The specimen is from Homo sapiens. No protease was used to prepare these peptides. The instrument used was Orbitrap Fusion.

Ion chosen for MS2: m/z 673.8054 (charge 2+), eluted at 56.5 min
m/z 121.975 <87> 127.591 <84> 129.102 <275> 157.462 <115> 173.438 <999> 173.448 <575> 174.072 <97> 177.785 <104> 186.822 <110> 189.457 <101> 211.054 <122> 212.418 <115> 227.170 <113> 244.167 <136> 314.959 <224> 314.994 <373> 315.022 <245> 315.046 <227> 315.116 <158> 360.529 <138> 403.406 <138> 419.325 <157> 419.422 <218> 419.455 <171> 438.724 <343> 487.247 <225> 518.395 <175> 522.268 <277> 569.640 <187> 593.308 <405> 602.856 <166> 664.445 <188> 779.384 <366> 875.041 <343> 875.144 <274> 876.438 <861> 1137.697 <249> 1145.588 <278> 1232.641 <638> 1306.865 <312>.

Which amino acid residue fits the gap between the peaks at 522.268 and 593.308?
Here the gap is 71.040, a match for alanine (A) with its residue mass of 71.037.

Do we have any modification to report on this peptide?
Modifications to report: none.

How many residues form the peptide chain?
It has 11 residues.

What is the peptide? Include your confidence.
EEDPPWAPRSY
Posterior probability: 99%

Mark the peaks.
  876.438 y7+
  593.308 y5+
  779.384 y6+
  438.724 y7++
  522.268 y4+
  487.247 y8++